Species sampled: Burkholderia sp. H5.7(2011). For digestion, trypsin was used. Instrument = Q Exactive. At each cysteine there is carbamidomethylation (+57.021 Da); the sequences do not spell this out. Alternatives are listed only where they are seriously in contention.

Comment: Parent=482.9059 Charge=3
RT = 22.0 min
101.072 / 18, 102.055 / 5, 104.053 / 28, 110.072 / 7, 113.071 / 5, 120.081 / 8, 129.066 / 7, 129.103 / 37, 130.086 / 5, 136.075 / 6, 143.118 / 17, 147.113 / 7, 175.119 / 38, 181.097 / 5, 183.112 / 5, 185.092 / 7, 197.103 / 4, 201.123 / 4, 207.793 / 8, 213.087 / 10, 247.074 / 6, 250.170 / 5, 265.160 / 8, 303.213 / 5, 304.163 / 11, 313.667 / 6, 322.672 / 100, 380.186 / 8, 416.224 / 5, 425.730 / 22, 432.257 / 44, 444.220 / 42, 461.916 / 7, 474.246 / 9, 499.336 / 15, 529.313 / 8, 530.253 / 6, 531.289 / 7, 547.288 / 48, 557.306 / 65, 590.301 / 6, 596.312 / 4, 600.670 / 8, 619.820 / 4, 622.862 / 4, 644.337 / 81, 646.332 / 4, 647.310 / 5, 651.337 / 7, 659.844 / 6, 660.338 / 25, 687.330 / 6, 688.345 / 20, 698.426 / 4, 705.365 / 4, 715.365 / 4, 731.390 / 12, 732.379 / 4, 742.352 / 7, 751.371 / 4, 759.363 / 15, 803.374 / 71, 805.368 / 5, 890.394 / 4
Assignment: GRTELMDPDKER
Match probability: 99%
Modified residues: none
Calculated monoisotopic mass: 1445.6933 Da
Explained intensity: 65%
Backbone bonds with an ion: 8 of 11
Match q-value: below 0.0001
Observed mass: 1445.696 Da
Explained peaks: y1 at 175.119 | y2 at 304.163 | y3 at 432.257 | y4 at 547.288 | y5 at 644.337 | y5²⁺ at 322.672 | y6 at 759.363 | y6²⁺ at 380.186 | b4 at 444.220 | b5 at 557.306 | b6 at 688.345 | b7 at 803.374 | y4-NH3 at 530.253 | y5-H2O²⁺ at 313.667 | b2-NH3 at 197.103 | a4 at 416.224 | a5 at 529.313 | int DP-CO at 185.092 | int DP at 213.087 | int MD at 247.074 | imm. E at 102.055 | imm. M at 104.053